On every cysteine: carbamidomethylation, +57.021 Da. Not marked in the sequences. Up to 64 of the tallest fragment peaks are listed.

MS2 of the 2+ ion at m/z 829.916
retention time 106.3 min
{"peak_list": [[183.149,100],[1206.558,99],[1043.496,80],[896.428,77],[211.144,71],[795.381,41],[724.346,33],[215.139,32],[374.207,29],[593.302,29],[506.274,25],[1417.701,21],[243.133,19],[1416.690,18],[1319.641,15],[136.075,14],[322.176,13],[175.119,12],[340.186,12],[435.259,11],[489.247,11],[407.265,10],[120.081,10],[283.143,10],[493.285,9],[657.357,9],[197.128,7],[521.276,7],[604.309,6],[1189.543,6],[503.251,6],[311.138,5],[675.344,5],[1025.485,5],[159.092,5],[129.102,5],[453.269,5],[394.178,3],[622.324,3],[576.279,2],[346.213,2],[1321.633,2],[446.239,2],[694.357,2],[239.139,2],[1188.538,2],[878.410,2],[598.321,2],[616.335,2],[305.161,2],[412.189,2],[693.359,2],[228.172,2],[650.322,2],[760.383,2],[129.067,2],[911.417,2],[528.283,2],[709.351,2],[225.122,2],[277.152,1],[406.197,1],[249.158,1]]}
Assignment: ELPIYFTAMSPSFR
Conf.: 99%
Modifications: none | Formula: C78H115N17O21S | Bond coverage: 10 of 13 | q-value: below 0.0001 | Species: Streptococcus mutans | Observed mass: 1657.817 Da
Matched peaks: 120.081 -> imm(F), 136.075 -> imm(Y), 175.119 -> y1, 183.149 -> int. LP-CO, 211.144 -> int. LP, 215.139 -> a2, 225.122 -> b2-H2O, 243.133 -> b2, 249.158 -> int. IY-CO, 277.152 -> int. IY, 283.143 -> int. YF-CO, 305.161 -> y2-NH3, 311.138 -> int. YF, 322.176 -> b3-H2O, 340.186 -> b3, 374.207 -> int. PIY, 394.178 -> int. YFT-H2O, 412.189 -> int. YFT, 435.259 -> b4-H2O, 453.269 -> b4, 489.247 -> y4-NH3, 506.274 -> y4, 521.276 -> int. PIYF, 576.279 -> y5-NH3, 593.302 -> y5, 598.321 -> b5-H2O, 616.335 -> b5, 622.324 -> int. PIYFT, 693.359 -> int. PIYFTA, 724.346 -> y6, 795.381 -> y7, 878.410 -> y8-H2O, 896.428 -> y8, 1025.485 -> y9-H2O, 1043.496 -> y9, 1188.538 -> y10-H2O, 1189.543 -> y10-NH3, 1206.558 -> y10, 1319.641 -> y11, 1416.690 -> y12, 1417.701 -> y12 isotope

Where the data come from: The biological material was derived from Streptococcus mutans serotype C. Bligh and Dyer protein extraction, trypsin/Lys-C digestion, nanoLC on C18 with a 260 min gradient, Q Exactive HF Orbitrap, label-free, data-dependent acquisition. Recorded for this sample: material: cytoplasmic membrane; medium: Terleckyj defined medium; genotype: srtA deletion. The proteins had been digested by trypsin. MS/MS acquired on Q Exactive HF.